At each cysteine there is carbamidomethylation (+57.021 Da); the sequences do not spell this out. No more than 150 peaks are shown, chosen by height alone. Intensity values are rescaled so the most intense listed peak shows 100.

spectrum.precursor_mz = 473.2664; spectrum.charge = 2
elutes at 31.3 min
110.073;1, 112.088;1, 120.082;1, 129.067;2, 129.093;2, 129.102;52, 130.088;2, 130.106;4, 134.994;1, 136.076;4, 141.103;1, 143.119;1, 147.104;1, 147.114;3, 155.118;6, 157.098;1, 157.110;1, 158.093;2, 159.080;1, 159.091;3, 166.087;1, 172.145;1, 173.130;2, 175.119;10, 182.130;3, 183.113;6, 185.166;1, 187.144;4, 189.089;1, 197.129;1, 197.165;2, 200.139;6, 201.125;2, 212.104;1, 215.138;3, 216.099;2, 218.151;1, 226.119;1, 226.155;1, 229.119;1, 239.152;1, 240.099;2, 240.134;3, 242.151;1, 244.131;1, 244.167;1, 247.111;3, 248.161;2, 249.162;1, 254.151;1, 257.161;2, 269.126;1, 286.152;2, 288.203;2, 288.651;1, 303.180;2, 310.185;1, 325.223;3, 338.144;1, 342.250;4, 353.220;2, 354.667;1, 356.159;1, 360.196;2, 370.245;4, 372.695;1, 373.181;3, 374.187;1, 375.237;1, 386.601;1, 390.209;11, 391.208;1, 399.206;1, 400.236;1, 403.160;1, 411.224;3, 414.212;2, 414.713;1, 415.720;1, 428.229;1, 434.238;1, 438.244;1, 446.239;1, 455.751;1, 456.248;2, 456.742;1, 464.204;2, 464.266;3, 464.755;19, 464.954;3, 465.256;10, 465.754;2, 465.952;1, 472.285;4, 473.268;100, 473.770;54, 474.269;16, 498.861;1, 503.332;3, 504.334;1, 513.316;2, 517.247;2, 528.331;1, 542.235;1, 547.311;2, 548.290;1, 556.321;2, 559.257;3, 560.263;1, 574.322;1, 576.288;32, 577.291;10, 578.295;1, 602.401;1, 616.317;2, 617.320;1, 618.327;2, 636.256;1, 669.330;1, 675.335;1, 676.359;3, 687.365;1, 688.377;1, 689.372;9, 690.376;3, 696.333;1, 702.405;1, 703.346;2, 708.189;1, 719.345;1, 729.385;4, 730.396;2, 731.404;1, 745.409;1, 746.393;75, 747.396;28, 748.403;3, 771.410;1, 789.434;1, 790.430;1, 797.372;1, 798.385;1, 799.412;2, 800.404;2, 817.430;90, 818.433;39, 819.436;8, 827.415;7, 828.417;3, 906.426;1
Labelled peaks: 175.119 y1 | 303.180 y2 | 390.209 y3 | 576.288 y4 | 288.651 y4 2+ | 689.372 y5 | 746.393 y6 | 817.430 y7 | 200.139 b2 | 257.161 b3 | 370.245 b4 | 556.321 b5 | 771.410 b7 | 157.110 y1-H2O | 158.093 y1-NH3 | 286.152 y2-NH3 | 373.181 y3-NH3 | 559.257 y4-NH3 | 800.404 y7-NH3 | 182.130 b2-H2O | 183.113 b2-NH3 | 239.152 b3-H2O | 240.134 b3-NH3 | 353.220 b4-NH3 | 172.145 a2 | 342.250 a4 | 528.331 a5 | 464.266 precursor-H2O 2+ | 464.755 precursor-NH3 2+ | 473.268 precursor 2+ | 129.067 int(AG) | 216.099 int(SQ) | 242.151 int(AGL) | 428.229 int(AGLW) | 112.088 imm. R-NH3 | 159.091 imm. W | 374.187 y3-NH3 13C | 465.256 precursor-NH3 2+ 13C | 465.754 precursor-NH3 2+ 13C2 | 473.770 precursor 2+ 13C | 474.269 precursor 2+ 13C2 | 560.263 y4-NH3 13C | 577.291 y4 13C | 578.295 y4 13C2 | 690.376 y5 13C | 747.396 y6 13C | 748.403 y6 13C2 | 818.433 y7 13C | 819.436 y7 13C2
Rank 1: KAGLWSQR - high, 99%
Chemical formula: C42H68N14O11
Calculated mass: 944.5192 Da
Matched intensity: 75%
Bond coverage: 7 of 7
Taxon: Homo sapiens
Measured neutral mass: 944.518 Da
Residues the ladder does not order: none

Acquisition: In terms of species, the sample is from Homo sapiens. The peptides come from proteins digested with trypsin. Frag. method: HCD.